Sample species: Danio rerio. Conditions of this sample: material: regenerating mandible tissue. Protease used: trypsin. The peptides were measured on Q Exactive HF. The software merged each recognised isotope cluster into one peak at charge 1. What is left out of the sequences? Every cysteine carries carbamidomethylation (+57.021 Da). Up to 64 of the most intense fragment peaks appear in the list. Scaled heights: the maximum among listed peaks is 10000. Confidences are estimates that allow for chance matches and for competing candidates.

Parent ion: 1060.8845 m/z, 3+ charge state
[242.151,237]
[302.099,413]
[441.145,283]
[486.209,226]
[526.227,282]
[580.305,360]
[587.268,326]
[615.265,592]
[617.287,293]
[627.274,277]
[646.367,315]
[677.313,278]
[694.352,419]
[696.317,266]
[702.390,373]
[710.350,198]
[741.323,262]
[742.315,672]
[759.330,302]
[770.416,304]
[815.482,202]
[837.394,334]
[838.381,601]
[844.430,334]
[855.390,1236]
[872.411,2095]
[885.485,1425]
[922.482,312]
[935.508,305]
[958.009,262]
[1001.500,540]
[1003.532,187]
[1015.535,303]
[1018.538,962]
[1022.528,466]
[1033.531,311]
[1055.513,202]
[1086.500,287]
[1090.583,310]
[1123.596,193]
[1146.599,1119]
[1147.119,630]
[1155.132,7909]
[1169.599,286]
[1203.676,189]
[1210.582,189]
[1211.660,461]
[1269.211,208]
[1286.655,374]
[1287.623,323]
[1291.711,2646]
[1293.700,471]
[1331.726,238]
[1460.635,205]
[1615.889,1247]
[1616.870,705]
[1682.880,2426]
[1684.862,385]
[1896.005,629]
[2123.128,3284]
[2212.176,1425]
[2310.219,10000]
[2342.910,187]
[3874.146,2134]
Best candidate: GQDSSGINIPPSIANNPNIPHEIISALQAGR (0.90)
Modified residues: none
Molecular formula: C136H222N42O46
Bond coverage: 9 of 30
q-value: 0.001
Source protein: Myelin expression factor 2 (myef2, Q32PS6)
Location: 179-209
Precursor neutral mass: 3179.632 Da
Fragment assignments:
ion	m/z
y22²⁺	1155.132
y12	1291.711
b9	872.411
y21	2212.176
y15	1615.889
b9-NH3	855.390
y22-NH3²⁺	1146.599
y23²⁺	1211.660
y7	702.390
int(PPSIAN)	580.305
y12²⁺	646.367
y17²⁺	922.482
b8	759.330
b7-H2O	627.274
y18²⁺	958.009
b8-H2O	741.323
y8	815.482